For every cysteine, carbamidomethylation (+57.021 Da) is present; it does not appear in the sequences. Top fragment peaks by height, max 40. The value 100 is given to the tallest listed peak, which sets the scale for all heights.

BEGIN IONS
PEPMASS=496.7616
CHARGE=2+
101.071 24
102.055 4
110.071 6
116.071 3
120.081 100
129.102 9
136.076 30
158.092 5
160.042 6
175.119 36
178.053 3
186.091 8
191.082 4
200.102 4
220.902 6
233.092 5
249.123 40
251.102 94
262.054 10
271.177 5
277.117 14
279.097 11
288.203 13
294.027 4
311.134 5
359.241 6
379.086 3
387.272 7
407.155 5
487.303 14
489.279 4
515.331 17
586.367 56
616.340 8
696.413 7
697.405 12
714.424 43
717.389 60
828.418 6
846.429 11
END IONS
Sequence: DYQAQVIR (prob. 0.99)
PTMs: none
Mass error: -0.0 ppm
Matched intensity: 51%
Bonds covered: 6 of 7
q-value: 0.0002
Neutral mass: 991.509 Da
Ion assignments: a2+ = 251.102, y5+ = 586.367, y6+ = 714.424, y1+ = 175.119, imm. Y = 136.076, imm. Q = 101.071, y4+ = 515.331, y2+ = 288.203, y6-NH3+ = 697.405, b2+ = 279.097, y3+ = 387.272, y2-NH3+ = 271.177, y1-NH3+ = 158.092, b3+ = 407.155, int. QA = 200.102

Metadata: For digestion, trypsin was used. The instrument used was Orbitrap Fusion. The software merged each recognised isotope cluster into one peak at charge 1.